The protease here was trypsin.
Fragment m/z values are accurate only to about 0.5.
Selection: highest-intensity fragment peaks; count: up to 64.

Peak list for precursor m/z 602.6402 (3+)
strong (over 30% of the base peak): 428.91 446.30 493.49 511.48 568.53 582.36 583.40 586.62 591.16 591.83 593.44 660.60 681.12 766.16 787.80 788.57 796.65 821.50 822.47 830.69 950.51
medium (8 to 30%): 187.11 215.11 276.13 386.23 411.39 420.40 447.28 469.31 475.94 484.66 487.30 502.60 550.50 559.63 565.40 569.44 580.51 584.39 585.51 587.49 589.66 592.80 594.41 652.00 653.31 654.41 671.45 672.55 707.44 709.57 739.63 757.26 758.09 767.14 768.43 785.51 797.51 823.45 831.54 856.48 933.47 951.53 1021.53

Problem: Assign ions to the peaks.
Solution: 276.13: y2, 446.30: y4, 593.44: y5, 707.44: y6, 821.50: y7, 411.39: y7++, 950.51: y8, 475.94: y8++, 1021.53: y9, 511.48: y9++, 568.53: y10++, 660.60: y12++, 739.63: y14++, 796.65: y15++, 215.11: b2, 487.30: b5, 671.45: b7, 785.51: b8, 856.48: b9, 428.91: b9++, 493.49: b10++, 550.50: b11++, 681.12: b13++, 709.57: b14++, 766.16: b15++, 830.69: b16++, 933.47: y8-NH3, 469.31: b5-H2O, 582.36: b6-H2O, 187.11: a2, 447.28: y4 M+1, 822.47: y7 M+1, 951.53: y8 M+1

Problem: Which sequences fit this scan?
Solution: TLNSAIANAENNFGLEK
Reliability: high, 99%

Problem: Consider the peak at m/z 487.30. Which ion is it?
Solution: Ion b5 is the peak at m/z 487.30: the first 5 residues (TLNSA), charge 1+.